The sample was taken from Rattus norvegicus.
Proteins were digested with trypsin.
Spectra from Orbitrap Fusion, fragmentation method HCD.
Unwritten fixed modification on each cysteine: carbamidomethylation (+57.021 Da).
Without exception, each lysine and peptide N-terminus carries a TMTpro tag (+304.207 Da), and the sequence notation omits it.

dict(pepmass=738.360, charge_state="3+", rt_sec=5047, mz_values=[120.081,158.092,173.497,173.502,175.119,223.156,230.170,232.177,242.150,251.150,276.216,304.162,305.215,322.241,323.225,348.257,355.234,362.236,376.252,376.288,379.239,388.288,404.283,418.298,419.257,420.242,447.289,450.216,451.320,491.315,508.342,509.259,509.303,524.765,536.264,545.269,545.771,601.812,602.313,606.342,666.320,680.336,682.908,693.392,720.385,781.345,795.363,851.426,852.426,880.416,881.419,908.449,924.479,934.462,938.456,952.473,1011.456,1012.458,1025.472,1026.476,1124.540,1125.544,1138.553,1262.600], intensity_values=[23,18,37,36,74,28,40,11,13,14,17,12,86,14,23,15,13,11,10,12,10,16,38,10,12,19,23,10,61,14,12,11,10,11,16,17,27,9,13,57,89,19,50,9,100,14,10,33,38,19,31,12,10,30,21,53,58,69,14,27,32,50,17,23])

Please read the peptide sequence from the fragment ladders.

The precursor has m/z 738.360 and charge 3+, which gives a neutral mass of 2212.058 Da.

y series, read from the C-terminus, beginning at water plus a proton (19.018):
y1 175.119: +156.101 = R
y2 304.162: +129.043 = E
y? 666.320: +362.158 = a stretch that the mass alone does not identify
y? 781.345: +115.025 = D
y? 880.416: +99.071 = V
y? 1011.456: +131.040 = M
y? 1124.540: +113.084 = L/I
MH+ minus the last y ion: 1088.53 = a stretch that the mass alone does not identify

We read the b series from the N-terminus, starting from a proton (1.007):
b1 404.283: +403.276 = V with the terminal +304.21
b2 491.315: +87.032 = S
b3 606.342: +115.027 = D
b4 720.385: +114.043 = N
b5 851.426: +131.041 = M
b6 952.473: +101.047 = T

Joining the ladders at b 952.473 and y 1124.540: 137.06 = H

Partial sequence: VSDNMTHLMVD[gap 362.158]ER. I and L are not distinguished.

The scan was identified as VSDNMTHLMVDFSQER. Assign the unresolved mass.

362.158 Da is FSQ, whose residues add up to 362.159.
Whole peptide: calculated 2212.058 Da, measured 2212.058.

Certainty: 99%
Assigned peaks:
- y(1), 175.12
- y(2), 304.16
- y(5), 666.32
- y(6), 781.35
- y(7), 880.42
- y(8), 1011.46
- y(9), 1124.54
- b(1), 404.28
- b(2), 491.32
- b(3), 606.34
- b(4), 720.39
- b(5), 851.43
- b(6), 952.47
- b(7)^2, 545.27
- b(8)^2, 601.81
- y(1)-17, 158.09
- y(13)-18^2, 795.36
- b(6)-18, 934.46
- b(7)-18^2, 536.26
- a(1), 376.29
- a(6), 924.48
- internal HL-28, 223.16
- internal HL, 251.15
- imm F, 120.08
- whole tag, 305.22
- b(8)^2 13C, 602.31
- y(8) 13C, 1012.46